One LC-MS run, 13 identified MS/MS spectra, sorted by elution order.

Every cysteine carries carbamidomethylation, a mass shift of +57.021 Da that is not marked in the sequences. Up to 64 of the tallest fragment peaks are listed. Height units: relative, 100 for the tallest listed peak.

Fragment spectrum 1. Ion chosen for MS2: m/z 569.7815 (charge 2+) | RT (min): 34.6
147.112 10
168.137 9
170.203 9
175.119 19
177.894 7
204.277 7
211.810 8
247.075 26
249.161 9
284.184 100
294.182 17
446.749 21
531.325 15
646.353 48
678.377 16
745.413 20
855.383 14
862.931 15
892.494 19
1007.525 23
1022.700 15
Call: MDFVDDKLR (near certain, 99%)
Peaks accounted for:
147.112 10 none
168.137 9 none
170.203 9 none
175.119 19 y1+
177.894 7 none
204.277 7 none
211.810 8 none
247.075 26 b2+
249.161 9 none
284.184 100 none
294.182 17 none
446.749 21 y7++
531.325 15 y4+
646.353 48 y5+
678.377 16 none
745.413 20 y6+
855.383 14 none
862.931 15 none
892.494 19 y7+
1007.525 23 y8+
1022.700 15 none

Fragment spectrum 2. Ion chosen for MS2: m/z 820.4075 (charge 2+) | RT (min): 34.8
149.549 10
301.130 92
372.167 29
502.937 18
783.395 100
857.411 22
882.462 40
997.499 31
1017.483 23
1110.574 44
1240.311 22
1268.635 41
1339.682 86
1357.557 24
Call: YHASAIDVPGPEVER (very likely, 90%)
Peaks accounted for:
149.549 10 none
301.130 92 b2+
372.167 29 b3+
502.937 18 none
783.395 100 y7+
857.411 22 b8+
882.462 40 y8+
997.499 31 y9+
1017.483 23 none
1110.574 44 y10+
1240.311 22 none
1268.635 41 y12+
1339.682 86 y13+
1357.557 24 none

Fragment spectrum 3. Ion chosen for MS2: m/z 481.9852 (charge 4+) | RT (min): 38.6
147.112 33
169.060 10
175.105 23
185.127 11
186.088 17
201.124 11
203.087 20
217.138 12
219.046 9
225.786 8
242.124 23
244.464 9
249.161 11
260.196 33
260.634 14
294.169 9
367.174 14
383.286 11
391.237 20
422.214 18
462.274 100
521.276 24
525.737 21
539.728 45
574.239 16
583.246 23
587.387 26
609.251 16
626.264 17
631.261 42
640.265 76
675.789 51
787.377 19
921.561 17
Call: GQVHVEHMCSNALAMIK (near certain, 99%)
Peaks accounted for:
147.112 33 y1+
169.060 10 b2-NH3+
175.105 23 none
185.127 11 AL internal
186.088 17 b2+
201.124 11 none
203.087 20 AM internal
217.138 12 none
219.046 9 none
225.786 8 none
242.124 23 none
244.464 9 none
249.161 11 none
260.196 33 y2+
260.634 14 none
294.169 9 none
367.174 14 none
383.286 11 none
391.237 20 y3+
422.214 18 b4+
462.274 100 y4+
521.276 24 b5+
525.737 21 none
539.728 45 b9++
574.239 16 b10-H2O++
583.246 23 b10++
587.387 26 none
609.251 16 none
626.264 17 none
631.261 42 b11-H2O++
640.265 76 b11++
675.789 51 b12++
787.377 19 b7+
921.561 17 none

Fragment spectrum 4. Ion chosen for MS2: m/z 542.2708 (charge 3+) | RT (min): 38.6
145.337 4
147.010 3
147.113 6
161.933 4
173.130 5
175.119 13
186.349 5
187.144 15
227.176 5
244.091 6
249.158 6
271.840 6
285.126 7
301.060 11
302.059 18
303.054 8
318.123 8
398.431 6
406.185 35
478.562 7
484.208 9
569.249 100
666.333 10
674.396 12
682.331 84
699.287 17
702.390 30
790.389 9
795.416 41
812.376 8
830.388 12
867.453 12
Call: EDKEQSILLYACR (very likely, 90%)
Peaks accounted for:
145.337 4 none
147.010 3 none
147.113 6 none
161.933 4 none
173.130 5 none
175.119 13 y1+
186.349 5 none
187.144 15 none
227.176 5 IL internal
244.091 6 none
249.158 6 none
271.840 6 none
285.126 7 y4++
301.060 11 none
302.059 18 none
303.054 8 none
318.123 8 y2-NH3+
398.431 6 none
406.185 35 y3+
478.562 7 none
484.208 9 b4-H2O+
569.249 100 y4+
666.333 10 none
674.396 12 none
682.331 84 y5+
699.287 17 b6-H2O+
702.390 30 none
790.389 9 none
795.416 41 y6+
812.376 8 b7-H2O+
830.388 12 b7+
867.453 12 none

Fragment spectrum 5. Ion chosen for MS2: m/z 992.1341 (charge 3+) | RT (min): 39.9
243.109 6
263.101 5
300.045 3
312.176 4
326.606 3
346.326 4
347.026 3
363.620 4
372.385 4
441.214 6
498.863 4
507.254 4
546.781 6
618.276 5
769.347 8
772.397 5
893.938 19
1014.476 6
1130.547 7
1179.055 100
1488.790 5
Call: FDLNQPSEQEPSDHQIQLVNVDEHR (very likely, 90%)
Peaks accounted for:
243.109 6 NQ internal
263.101 5 b2+
300.045 3 none
312.176 4 y2+
326.606 3 none
346.326 4 none
347.026 3 none
363.620 4 none
372.385 4 none
441.214 6 y3+
498.863 4 none
507.254 4 none
546.781 6 y9-NH3++
618.276 5 b5+
769.347 8 y6+
772.397 5 none
893.938 19 y15++
1014.476 6 none
1130.547 7 y19++
1179.055 100 y20++
1488.790 5 none

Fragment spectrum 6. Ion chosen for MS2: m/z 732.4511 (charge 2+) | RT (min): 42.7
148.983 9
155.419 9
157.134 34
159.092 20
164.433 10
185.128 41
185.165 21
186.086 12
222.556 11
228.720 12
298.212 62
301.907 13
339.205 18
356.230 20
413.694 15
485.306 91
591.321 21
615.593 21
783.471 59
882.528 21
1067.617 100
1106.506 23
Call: AILVGQVGQLPLQK (very likely, 90%)
Peaks accounted for:
148.983 9 none
155.419 9 none
157.134 34 a2+
159.092 20 none
164.433 10 none
185.128 41 b2+
185.165 21 none
186.086 12 GQ internal
222.556 11 none
228.720 12 none
298.212 62 b3+
301.907 13 none
339.205 18 none
356.230 20 none
413.694 15 none
485.306 91 y4+
591.321 21 none
615.593 21 none
783.471 59 y7+
882.528 21 none
1067.617 100 y10+
1106.506 23 none

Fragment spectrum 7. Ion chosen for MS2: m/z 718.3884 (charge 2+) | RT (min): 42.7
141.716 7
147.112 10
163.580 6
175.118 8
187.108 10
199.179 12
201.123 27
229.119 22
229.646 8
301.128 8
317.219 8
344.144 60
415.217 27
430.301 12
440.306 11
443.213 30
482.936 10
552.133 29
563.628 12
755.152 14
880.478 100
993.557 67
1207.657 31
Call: VEDVIGETYLGIK (near certain, 99%)
Peaks accounted for:
141.716 7 none
147.112 10 y1+
163.580 6 none
175.118 8 none
187.108 10 none
199.179 12 none
201.123 27 a2+
229.119 22 b2+
229.646 8 none
301.128 8 none
317.219 8 y3+
344.144 60 b3+
415.217 27 a4+
430.301 12 y4+
440.306 11 none
443.213 30 b4+
482.936 10 none
552.133 29 none
563.628 12 none
755.152 14 none
880.478 100 y8+
993.557 67 y9+
1207.657 31 y11+

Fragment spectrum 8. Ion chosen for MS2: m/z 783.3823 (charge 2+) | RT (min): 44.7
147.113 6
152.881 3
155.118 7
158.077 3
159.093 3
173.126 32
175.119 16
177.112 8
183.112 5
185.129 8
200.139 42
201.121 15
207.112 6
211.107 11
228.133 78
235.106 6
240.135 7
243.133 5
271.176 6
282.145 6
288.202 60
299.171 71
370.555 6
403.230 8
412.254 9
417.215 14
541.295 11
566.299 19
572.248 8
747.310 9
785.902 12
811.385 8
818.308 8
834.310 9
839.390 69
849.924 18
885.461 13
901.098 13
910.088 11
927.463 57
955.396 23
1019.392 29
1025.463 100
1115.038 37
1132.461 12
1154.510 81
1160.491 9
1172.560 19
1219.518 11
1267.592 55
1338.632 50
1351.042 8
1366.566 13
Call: NLALEWGTDYDIR (near certain, 99%)
Peaks accounted for:
147.113 6 none
152.881 3 none
155.118 7 none
158.077 3 none
159.093 3 imm W
173.126 32 none
175.119 16 y1+
177.112 8 none
183.112 5 none
185.129 8 LA internal
200.139 42 a2+
201.121 15 none
207.112 6 none
211.107 11 b2-NH3+
228.133 78 b2+
235.106 6 none
240.135 7 none
243.133 5 LE internal
271.176 6 a3+
282.145 6 b3-NH3+
288.202 60 y2+
299.171 71 b3+
370.555 6 none
403.230 8 y3+
412.254 9 b4+
417.215 14 none
541.295 11 b5+
566.299 19 y4+
572.248 8 none
747.310 9 none
785.902 12 none
811.385 8 none
818.308 8 none
834.310 9 none
839.390 69 y7+
849.924 18 none
885.461 13 none
901.098 13 none
910.088 11 none
927.463 57 none
955.396 23 none
1019.392 29 none
1025.463 100 y8+
1115.038 37 none
1132.461 12 none
1154.510 81 y9+
1160.491 9 none
1172.560 19 none
1219.518 11 none
1267.592 55 y10+
1338.632 50 y11+
1351.042 8 none
1366.566 13 none

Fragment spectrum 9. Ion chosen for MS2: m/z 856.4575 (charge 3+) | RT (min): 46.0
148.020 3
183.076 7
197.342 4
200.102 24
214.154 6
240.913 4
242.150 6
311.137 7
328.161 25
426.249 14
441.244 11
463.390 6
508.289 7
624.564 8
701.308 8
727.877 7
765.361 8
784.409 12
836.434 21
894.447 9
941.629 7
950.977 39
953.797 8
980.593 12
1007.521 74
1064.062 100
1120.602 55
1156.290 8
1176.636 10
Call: AQQLLLNDQERDYILTQVHAAK (very likely, 90%)
Peaks accounted for:
148.020 3 none
183.076 7 b2-NH3+
197.342 4 none
200.102 24 b2+
214.154 6 QL-CO internal
240.913 4 none
242.150 6 QL internal
311.137 7 b3-NH3+
328.161 25 b3+
426.249 14 y4+
441.244 11 b4+
463.390 6 none
508.289 7 y5-NH3+
624.564 8 none
701.308 8 none
727.877 7 none
765.361 8 none
784.409 12 none
836.434 21 y14++
894.447 9 none
941.629 7 none
950.977 39 y16++
953.797 8 none
980.593 12 y9+
1007.521 74 y17++
1064.062 100 y18++
1120.602 55 y19++
1156.290 8 none
1176.636 10 none

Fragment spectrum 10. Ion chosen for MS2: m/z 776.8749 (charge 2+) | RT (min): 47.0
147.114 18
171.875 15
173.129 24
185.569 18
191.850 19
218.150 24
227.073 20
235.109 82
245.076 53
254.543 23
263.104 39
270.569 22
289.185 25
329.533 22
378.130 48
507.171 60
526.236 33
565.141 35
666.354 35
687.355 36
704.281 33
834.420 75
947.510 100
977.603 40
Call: DFDEVLFNHFAAK (near certain, 99%)
Peaks accounted for:
147.114 18 y1+
171.875 15 none
173.129 24 none
185.569 18 none
191.850 19 none
218.150 24 y2+
227.073 20 none
235.109 82 a2+
245.076 53 DE internal
254.543 23 none
263.104 39 b2+
270.569 22 none
289.185 25 y3+
329.533 22 none
378.130 48 b3+
507.171 60 b4+
526.236 33 none
565.141 35 none
666.354 35 none
687.355 36 y6+
704.281 33 none
834.420 75 y7+
947.510 100 y8+
977.603 40 none

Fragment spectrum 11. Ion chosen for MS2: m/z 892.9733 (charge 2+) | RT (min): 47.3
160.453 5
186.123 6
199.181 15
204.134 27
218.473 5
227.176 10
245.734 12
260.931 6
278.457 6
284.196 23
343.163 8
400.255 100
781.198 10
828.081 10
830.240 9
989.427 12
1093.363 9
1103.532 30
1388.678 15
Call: ILGLGDLGCQGMGIPVGK (very likely, 90%)
Peaks accounted for:
160.453 5 none
186.123 6 y2-H2O+
199.181 15 a2+
204.134 27 y2+
218.473 5 none
227.176 10 b2+
245.734 12 none
260.931 6 none
278.457 6 none
284.196 23 b3+
343.163 8 GLGD internal
400.255 100 y4+
781.198 10 none
828.081 10 none
830.240 9 none
989.427 12 none
1093.363 9 none
1103.532 30 y11+
1388.678 15 y14+

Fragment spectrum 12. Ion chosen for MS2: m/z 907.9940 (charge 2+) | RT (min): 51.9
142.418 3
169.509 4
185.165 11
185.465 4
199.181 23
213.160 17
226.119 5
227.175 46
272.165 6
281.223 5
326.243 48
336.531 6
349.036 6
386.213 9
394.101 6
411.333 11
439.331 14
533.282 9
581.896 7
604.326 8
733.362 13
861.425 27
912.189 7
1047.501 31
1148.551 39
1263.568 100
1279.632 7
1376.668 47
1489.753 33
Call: ILVLIDTWQEAFGGPR (near certain, 99%)
Peaks accounted for:
142.418 3 none
169.509 4 none
185.165 11 LV-CO internal
185.465 4 none
199.181 23 a2+
213.160 17 LV internal
226.119 5 none
227.175 46 b2+
272.165 6 none
281.223 5 none
326.243 48 b3+
336.531 6 none
349.036 6 none
386.213 9 y4+
394.101 6 none
411.333 11 a4+
439.331 14 b4+
533.282 9 y5+
581.896 7 none
604.326 8 y6+
733.362 13 y7+
861.425 27 y8+
912.189 7 none
1047.501 31 y9+
1148.551 39 y10+
1263.568 100 y11+
1279.632 7 none
1376.668 47 y12+
1489.753 33 y13+

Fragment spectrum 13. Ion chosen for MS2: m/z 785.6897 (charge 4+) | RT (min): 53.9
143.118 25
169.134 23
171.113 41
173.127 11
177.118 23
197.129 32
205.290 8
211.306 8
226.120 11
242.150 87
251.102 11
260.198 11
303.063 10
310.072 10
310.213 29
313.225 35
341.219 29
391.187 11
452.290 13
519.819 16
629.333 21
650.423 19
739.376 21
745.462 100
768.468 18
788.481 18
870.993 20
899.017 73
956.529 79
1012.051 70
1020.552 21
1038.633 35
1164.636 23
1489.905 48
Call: VAAVPVIYSSLQDGSYPQLLHLASLSGILK (very likely, 90%)
Peaks accounted for:
143.118 25 a2+
169.134 23 VP-CO internal
171.113 41 b2+
173.127 11 none
177.118 23 none
197.129 32 VP internal
205.290 8 none
211.306 8 none
226.120 11 PQ internal
242.150 87 b3+
251.102 11 YS internal
260.198 11 y2+
303.063 10 none
310.072 10 none
310.213 29 PVI internal
313.225 35 a4+
341.219 29 b4+
391.187 11 none
452.290 13 PQLL internal
519.819 16 y10++
629.333 21 none
650.423 19 b7+
739.376 21 none
745.462 100 y14++
768.468 18 none
788.481 18 y8+
870.993 20 none
899.017 73 y17++
956.529 79 y18++
1012.051 70 y19-NH3++
1020.552 21 y19++
1038.633 35 y10+
1164.636 23 none
1489.905 48 y14+

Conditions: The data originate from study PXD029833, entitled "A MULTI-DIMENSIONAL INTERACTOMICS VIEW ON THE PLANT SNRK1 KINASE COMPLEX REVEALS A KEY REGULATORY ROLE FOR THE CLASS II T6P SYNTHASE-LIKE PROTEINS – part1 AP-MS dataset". The sample was prepared from Arabidopsis thaliana. Digestion was done with trypsin.